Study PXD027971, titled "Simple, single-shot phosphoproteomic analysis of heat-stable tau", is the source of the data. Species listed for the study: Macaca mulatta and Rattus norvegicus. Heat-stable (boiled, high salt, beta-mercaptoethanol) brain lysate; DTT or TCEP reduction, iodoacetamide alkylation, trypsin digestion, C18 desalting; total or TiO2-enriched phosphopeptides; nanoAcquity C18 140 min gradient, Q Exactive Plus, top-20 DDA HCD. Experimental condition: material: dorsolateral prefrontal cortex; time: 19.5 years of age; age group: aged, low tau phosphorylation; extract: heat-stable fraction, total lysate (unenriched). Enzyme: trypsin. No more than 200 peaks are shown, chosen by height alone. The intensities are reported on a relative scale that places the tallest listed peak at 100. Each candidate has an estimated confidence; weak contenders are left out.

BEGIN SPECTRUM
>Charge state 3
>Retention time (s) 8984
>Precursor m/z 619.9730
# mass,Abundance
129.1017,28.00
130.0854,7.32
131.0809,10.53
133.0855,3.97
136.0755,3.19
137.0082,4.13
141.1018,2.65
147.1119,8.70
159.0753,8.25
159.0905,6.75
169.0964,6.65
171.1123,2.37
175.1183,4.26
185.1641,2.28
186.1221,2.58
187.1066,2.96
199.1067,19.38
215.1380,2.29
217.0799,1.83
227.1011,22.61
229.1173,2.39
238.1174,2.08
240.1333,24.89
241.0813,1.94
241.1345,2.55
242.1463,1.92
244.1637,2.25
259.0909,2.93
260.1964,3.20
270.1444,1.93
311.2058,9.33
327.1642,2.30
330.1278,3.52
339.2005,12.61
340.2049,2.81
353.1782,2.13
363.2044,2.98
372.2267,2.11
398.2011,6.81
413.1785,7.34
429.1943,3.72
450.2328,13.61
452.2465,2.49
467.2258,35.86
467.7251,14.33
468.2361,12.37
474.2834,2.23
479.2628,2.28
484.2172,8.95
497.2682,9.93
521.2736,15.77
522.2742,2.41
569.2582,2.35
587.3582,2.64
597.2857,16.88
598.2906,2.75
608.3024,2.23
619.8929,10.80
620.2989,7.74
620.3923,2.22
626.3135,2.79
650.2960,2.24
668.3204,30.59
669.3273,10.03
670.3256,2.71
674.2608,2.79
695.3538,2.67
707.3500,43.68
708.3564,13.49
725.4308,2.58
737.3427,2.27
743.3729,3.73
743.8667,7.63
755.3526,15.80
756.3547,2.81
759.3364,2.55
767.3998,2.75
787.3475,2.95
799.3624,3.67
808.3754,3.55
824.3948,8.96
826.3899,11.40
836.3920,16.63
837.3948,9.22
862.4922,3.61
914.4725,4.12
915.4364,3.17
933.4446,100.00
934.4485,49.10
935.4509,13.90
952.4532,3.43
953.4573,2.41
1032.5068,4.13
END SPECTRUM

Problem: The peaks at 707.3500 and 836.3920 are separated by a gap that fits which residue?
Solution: The distance between the peaks is 129.0420, which fits the residue mass of glutamate (E), 129.0426.

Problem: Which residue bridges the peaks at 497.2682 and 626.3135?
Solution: The difference is 129.0453, which corresponds to glutamate (E), residue mass 129.0426.

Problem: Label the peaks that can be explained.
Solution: y1 +K 147.11 | y2 +L 260.20 | y3 +C 363.20 | y4 +S 450.23 | y5 +A 521.27 | y6 +W 707.35 | y7 +E 836.39 | y8 +P 933.44 | y8²⁺ 467.23 | y9 +V 1032.51 | b2 +AS 159.08 | b4 +PA 327.16 | b5 +A 398.20 | b6 +V 497.27 | b7 +E 626.31 | b8 +E 755.35 | b9 +A 826.39 | y1-H2O 129.10 | y1-NH3 130.09 | y8-H2O 915.44 | b3-H2O 238.12 | b6-H2O 479.26 | b7-H2O 608.30 | b8-H2O 737.34 | b9-H2O 808.38 | a2 131.08 | PA-CO internal 141.10 | PA internal 169.10 | AV internal 171.11 | PE-CO internal 199.11 | PE internal 227.10 | VE internal 229.12 | PAA internal 240.13 | EE-H2O internal 241.08 | AAV internal 242.15 | EE internal 259.09 | EEA internal 330.13 | PAAV internal 339.20 | PEW internal 413.18 | AVEE internal 429.19 | PEWA internal 484.22 | PAAVEE internal 597.29 | PEWASC internal 674.26 | imm(W) 159.09 | PAA internal isotope 241.13 | PAAV internal isotope 340.20 | y8²⁺ isotope 467.73 | y5 isotope 522.27 | PAAVEE internal isotope 598.29 | y6 isotope 708.36 | b8 isotope 756.35 | y7 isotope 837.39 | y8 isotope 934.45 | y8 2nd isotope 935.45

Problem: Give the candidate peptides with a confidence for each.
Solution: ASPAAVEEAVPEWASCLK (confidence 99%)

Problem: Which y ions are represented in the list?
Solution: y1, y2, y3, y4, y5, y6, y7, y8 and y9.